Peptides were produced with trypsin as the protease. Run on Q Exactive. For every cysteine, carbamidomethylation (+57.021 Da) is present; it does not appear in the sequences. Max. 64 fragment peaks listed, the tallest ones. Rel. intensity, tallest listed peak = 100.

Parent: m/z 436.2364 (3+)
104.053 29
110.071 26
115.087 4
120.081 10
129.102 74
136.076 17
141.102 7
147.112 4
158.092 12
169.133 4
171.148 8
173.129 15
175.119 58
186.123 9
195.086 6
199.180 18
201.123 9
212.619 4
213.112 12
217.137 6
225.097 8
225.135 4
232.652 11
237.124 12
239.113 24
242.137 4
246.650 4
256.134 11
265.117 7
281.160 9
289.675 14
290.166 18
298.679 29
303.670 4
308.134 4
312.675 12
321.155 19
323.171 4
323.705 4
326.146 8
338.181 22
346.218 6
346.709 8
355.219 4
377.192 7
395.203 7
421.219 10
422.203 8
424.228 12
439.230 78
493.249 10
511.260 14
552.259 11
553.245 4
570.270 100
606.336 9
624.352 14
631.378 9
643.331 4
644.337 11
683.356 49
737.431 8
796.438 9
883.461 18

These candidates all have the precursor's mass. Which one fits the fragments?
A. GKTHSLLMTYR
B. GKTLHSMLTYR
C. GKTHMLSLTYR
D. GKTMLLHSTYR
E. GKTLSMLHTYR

Choose A, GKTHSLLMTYR. Ion matches (b and y): 15 for A, 7 for B, 7 for C, 4 for D and 4 for E.

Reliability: high
Explained peaks: 175.119 is y1, 338.181 is y2, 439.230 is y3, 570.270 is y4, 683.356 is y5, 796.438 is y6, 883.461 is y7, 186.123 is b2, 424.228 is b4, 212.619 is b4^2, 511.260 is b5, 256.134 is b5^2, 624.352 is b6, 312.675 is b6^2, 737.431 is b7, 158.092 is y1-NH3, 321.155 is y2-NH3, 421.219 is y3-H2O, 422.203 is y3-NH3, 552.259 is y4-H2O, 553.245 is y4-NH3, 493.249 is b5-H2O, 606.336 is b6-H2O, 303.670 is b6-H2O^2, 173.129 is int. SL-CO, 201.123 is int. SL, 225.097 is int. HS, 237.124 is int. TY-CO, 239.113 is int. TH, 265.117 is int. TY, 308.134 is int. THS-H2O, 326.146 is int. THS, 104.053 is immonium M, 110.071 is immonium H, 136.076 is immonium Y